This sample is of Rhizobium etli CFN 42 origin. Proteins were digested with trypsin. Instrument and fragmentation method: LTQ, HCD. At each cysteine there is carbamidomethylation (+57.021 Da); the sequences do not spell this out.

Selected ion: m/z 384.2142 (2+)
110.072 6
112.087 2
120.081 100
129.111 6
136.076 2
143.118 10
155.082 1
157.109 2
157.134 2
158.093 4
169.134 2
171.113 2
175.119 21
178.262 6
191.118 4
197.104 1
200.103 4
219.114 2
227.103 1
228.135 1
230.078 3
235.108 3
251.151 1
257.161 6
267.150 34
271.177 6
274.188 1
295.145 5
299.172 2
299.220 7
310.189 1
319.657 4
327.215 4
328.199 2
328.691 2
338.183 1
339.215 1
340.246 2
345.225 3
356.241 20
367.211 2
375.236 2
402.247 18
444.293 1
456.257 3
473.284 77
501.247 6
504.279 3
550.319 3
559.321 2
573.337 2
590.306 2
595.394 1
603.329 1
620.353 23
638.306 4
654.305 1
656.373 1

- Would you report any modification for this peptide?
  None to report.

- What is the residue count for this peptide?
  It has 7 residues.

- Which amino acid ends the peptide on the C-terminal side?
  R, arginine.

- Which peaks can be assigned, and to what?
  175.119 y1
274.188 y2
345.225 y3
402.247 y4
473.284 y5
620.353 y6
295.145 b2
157.109 y1-H2O
158.093 y1-NH3
257.161 y2-NH3
327.215 y3-H2O
328.199 y3-NH3
456.257 y5-NH3
603.329 y6-NH3
267.150 a2
143.118 internal AV-CO
171.113 internal AV
191.118 internal FA-CO
200.103 internal AGA
219.114 internal FA
228.135 internal GAV
299.172 internal AGAV
112.087 imm. R-NH3
120.081 imm. F

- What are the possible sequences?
  FFAGAVR
Estimated confidence: 99%